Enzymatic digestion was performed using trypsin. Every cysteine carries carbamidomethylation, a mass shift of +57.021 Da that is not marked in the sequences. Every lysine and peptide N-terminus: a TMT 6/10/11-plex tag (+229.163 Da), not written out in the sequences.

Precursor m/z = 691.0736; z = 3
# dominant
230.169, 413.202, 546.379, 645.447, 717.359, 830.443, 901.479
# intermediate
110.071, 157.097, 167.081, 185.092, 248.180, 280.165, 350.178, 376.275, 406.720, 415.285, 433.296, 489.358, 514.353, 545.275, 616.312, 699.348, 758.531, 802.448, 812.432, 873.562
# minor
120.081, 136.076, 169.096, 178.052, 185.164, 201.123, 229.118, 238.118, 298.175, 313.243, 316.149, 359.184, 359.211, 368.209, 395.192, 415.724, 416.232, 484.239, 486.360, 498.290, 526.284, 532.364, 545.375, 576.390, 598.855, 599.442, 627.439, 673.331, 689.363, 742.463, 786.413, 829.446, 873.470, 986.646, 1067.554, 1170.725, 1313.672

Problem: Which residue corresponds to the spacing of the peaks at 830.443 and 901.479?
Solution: The difference is 71.036, which corresponds to alanine (A), residue mass 71.037.

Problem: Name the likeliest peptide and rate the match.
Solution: EGEATLAPSLDLVGKI, secure, 99%

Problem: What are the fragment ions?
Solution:
m/z 489.358: y2
m/z 546.379: y3
m/z 645.447: y4
m/z 758.531: y5
m/z 873.562: y6
m/z 986.646: y7
m/z 1170.725: y9
m/z 359.211: b1
m/z 416.232: b2
m/z 545.275: b3
m/z 616.312: b4
m/z 717.359: b5
m/z 830.443: b6
m/z 901.479: b7
m/z 1313.672: b11
m/z 627.439: y4-H2O
m/z 699.348: b5-H2O
m/z 812.432: b6-H2O
m/z 1067.554: b9-H2O
m/z 689.363: a5
m/z 802.448: a6
m/z 157.097: VG internal
m/z 167.081: PS-H2O internal
m/z 169.096: AP internal
m/z 185.092: PS internal
m/z 201.123: SL internal
m/z 229.118: LD internal
m/z 280.165: PSL-H2O internal
m/z 298.175: PSL internal
m/z 316.149: SLD internal
m/z 413.202: PSLD internal
m/z 415.285: GK internal
m/z 514.353: VGK internal
m/z 526.284: PSLDL internal
m/z 230.169: tag ion

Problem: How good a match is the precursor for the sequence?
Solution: m/z (calc) = 691.0732; error = +0.6 ppm.